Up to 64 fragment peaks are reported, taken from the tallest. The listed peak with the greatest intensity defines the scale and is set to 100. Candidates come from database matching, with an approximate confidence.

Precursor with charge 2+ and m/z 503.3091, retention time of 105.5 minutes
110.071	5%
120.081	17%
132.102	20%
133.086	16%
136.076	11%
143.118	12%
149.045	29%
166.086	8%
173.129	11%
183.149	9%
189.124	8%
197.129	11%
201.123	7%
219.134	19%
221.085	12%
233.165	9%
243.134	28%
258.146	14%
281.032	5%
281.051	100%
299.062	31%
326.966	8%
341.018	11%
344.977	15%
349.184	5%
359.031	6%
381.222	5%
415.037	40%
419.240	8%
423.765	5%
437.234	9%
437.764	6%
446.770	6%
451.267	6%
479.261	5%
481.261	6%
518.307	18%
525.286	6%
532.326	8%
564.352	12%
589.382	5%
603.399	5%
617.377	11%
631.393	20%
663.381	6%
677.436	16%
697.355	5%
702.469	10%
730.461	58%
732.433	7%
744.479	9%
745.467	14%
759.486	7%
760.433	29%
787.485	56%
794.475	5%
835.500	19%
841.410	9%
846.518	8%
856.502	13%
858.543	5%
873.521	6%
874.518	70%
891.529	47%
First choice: FLRSLLGSI
Estimated confidence: 99%
PTMs: none
Chemical formula: C47H80N12O12
Calculated monoisotopic mass: 1004.6019 Da
Explained intensity: 35%
Bond coverage: 6 of 8
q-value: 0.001
Precursor neutral mass: 1004.604 Da
Residues the ladder does not order: R3-L5
Assigned peaks:
874.518 b8
730.461 b6
787.485 b7
132.102 y1
219.134 y2
120.081 immonium F
258.146 y3-H2O
745.467 y7
856.502 b8-H2O
617.377 b5
702.469 a6
233.165 a2
846.518 a8
201.123 y2-H2O
759.486 a7
437.764 b8++
858.543 y8
589.382 a5
Another precursor seems to contribute: LPLAHVLEL, charge 2, m/z 502.81; its peaks: b5 532.326, b6 631.393, b7 744.479, y7 794.475, b8 873.521, y8 891.529

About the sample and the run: Sample species: Homo sapiens. Sample conditions: material: primary tumor tissue (colon); clinical group: colorectal adenocarcinoma; extract: HLA class I peptides (W6/32 immunoprecipitation). The peptides went into the measurement without being digested by a protease. The instrument was Orbitrap Ascend.